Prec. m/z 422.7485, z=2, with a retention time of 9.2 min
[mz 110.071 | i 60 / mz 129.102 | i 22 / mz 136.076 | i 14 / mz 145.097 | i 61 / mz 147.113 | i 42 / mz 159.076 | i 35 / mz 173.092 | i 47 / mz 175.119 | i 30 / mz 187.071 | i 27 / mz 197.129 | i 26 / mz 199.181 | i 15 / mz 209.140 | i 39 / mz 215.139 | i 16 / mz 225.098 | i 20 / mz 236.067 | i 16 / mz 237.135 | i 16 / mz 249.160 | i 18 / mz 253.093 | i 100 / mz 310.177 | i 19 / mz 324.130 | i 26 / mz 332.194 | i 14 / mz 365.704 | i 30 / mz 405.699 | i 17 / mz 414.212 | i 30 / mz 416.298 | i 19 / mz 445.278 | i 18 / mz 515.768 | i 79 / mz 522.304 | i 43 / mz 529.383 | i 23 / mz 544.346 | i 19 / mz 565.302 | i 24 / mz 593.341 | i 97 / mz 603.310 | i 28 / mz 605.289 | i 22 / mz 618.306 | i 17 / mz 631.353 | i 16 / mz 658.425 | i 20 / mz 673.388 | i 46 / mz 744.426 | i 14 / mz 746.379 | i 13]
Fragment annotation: y1 = 147.11 | y3 = 416.30 | y4 = 529.38 | y5 = 658.43 | b2 = 187.07 | y1-H2O = 129.10 | a2 = 159.08
Best candidate: DAEILRK
Assignment confidence: 0.90
Modifications: none
Precursor mass error: +1.2 ppm
Intensity explained: 15%
Bond coverage: 4 of 6
Taxon: Homo sapiens

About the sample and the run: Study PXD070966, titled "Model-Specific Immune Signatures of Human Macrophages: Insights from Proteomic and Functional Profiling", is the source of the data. Organism of origin: Homo sapiens. Proteolysis was carried out with trypsin. Tandem mass spectra were obtained on Orbitrap Exploris 480 by means of HCD fragmentation.